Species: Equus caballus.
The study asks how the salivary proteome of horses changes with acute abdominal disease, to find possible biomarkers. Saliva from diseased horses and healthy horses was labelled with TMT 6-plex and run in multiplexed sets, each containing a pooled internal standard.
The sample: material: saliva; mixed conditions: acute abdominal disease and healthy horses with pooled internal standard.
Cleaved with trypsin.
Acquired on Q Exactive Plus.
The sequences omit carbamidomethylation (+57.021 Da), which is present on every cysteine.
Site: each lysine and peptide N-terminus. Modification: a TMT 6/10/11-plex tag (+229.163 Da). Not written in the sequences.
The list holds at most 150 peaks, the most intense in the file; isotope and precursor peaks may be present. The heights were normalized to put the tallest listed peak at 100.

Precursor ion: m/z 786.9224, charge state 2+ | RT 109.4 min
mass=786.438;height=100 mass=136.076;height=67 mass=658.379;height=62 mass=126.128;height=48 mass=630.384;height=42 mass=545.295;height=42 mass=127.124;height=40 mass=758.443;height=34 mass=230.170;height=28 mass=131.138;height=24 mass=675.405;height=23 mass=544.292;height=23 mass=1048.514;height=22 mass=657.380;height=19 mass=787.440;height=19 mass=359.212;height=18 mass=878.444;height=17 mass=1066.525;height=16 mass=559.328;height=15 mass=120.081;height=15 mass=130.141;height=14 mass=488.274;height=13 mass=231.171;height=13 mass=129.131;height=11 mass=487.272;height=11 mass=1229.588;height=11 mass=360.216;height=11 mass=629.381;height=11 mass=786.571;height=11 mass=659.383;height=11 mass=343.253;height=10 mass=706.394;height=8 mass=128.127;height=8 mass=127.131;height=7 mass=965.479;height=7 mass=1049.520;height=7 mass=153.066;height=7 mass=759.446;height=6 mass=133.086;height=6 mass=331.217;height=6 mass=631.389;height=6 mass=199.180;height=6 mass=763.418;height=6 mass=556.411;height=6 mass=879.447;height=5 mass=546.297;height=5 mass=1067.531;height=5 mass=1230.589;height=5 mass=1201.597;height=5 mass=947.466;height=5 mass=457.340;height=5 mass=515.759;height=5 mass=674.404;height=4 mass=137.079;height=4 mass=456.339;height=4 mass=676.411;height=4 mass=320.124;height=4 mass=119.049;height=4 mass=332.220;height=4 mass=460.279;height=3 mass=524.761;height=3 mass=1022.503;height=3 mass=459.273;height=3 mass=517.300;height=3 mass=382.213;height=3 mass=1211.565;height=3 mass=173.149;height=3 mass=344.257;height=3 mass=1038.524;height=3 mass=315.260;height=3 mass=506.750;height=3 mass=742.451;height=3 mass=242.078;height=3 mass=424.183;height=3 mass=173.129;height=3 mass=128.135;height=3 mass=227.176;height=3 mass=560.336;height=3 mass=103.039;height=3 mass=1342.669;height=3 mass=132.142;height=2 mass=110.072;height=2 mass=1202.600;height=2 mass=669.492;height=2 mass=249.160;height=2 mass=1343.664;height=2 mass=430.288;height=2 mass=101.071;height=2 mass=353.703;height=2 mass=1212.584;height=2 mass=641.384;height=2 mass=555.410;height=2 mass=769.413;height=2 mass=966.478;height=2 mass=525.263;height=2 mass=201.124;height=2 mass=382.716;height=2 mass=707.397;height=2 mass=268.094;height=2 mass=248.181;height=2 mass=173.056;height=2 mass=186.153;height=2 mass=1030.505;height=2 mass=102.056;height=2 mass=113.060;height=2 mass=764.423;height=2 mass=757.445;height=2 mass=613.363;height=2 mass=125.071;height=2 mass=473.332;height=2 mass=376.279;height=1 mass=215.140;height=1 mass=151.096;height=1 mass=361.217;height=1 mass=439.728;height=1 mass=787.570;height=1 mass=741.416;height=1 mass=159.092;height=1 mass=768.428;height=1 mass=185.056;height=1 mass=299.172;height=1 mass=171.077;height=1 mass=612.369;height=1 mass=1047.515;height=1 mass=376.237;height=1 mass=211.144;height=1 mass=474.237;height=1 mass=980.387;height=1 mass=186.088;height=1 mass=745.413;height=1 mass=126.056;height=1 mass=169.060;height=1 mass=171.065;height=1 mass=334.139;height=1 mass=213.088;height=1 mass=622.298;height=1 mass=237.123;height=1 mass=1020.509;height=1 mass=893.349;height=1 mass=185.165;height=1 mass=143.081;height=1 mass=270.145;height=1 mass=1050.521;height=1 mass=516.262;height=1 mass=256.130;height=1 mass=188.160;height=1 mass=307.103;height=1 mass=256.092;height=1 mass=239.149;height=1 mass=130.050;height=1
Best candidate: ISEFGDSTYIIV
Probability correct: 99%
Mods: only the fixed ones; Theoretical neutral mass: 1571.8286 Da; Mass error: +1.1 ppm; Backbone bonds with an ion: 10 of 11; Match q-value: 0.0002; Species: Equus caballus; Stretches of unproven order: I11-V12
Fragment assignments:
* 102.056 = imm E
* 120.081 = imm F
* 126.128 = reporter ion
* 127.124 = reporter ion
* 127.131 = reporter ion
* 128.127 = reporter ion
* 128.135 = reporter ion
* 129.131 = reporter ion
* 130.141 = reporter ion
* 131.138 = reporter ion
* 132.142 = reporter ion iso1
* 136.076 = imm Y
* 137.079 = imm Y iso1
* 230.170 = whole tag
* 315.260 = a(1)
* 320.124 = internal FGD
* 334.139 = internal EFG
* 343.253 = b(1)
* 344.257 = b(1) iso1
* 430.288 = b(2)
* 559.328 = b(3)
* 560.336 = b(3) iso1
* 706.394 = b(4)
* 707.397 = b(4) iso1
* 745.413 = b(5)-H2O
* 763.418 = b(5)
* 764.423 = b(5) iso1
* 878.444 = b(6)
* 879.447 = b(6) iso1
* 947.466 = b(7)-H2O
* 965.479 = b(7)
* 966.478 = b(7) iso1
* 1038.524 = a(8)
* 1048.514 = b(8)-H2O
* 1049.520 = b(8)-H2O iso1
* 1050.521 = b(8)-H2O iso2
* 1066.525 = b(8)
* 1067.531 = b(8) iso1
* 1201.597 = a(9)
* 1202.600 = a(9) iso1
* 1212.584 = y(11)-H2O
* 1229.588 = b(9)
* 1230.589 = b(9) iso1
* 1342.669 = b(10)
* 1343.664 = b(10) iso1